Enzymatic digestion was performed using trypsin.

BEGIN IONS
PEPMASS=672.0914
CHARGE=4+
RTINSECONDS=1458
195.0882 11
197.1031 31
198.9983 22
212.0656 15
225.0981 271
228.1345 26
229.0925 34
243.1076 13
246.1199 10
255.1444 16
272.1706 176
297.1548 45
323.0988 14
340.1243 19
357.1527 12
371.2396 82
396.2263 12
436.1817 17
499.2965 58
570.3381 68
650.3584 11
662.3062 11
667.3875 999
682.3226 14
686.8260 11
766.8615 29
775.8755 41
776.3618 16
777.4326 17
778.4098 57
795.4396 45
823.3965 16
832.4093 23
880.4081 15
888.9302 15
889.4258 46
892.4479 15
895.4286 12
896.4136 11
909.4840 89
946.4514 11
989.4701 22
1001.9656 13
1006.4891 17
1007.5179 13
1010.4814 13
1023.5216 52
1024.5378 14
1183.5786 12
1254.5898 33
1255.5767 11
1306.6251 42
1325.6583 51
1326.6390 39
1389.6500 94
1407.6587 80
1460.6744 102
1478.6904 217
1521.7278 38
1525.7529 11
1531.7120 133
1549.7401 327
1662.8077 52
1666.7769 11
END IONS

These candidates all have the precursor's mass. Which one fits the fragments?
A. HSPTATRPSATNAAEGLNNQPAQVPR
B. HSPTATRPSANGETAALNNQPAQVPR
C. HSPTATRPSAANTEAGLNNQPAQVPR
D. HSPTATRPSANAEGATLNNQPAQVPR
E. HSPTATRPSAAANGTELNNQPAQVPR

Candidate B, HSPTATRPSANGETAALNNQPAQVPR.

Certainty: firm, 99%
Assignments:
mz,ion
197.1031,a2
225.0981,b2
228.1345,int LN
229.0925,int NN
243.1076,int NQ
255.1444,y2-NH3
272.1706,y2
297.1548,int QPA
357.1527,int NNQ
371.2396,y3
499.2965,y4
570.3381,y5
650.3584,y6-NH3
667.3875,y6
766.8615,b16-NH3^2
778.4098,y7-NH3
795.4396,y7
823.3965,b17-NH3^2
880.4081,b18-NH3^2
888.9302,b18^2
892.4479,y8-NH3
909.4840,y8
989.4701,b10-NH3
1006.4891,b10
1023.5216,y9
1306.6251,b13
1389.6500,b14-H2O
1407.6587,b14
1460.6744,b15-H2O
1478.6904,b15
1521.7278,a16
1531.7120,b16-H2O
1549.7401,b16
1662.8077,b17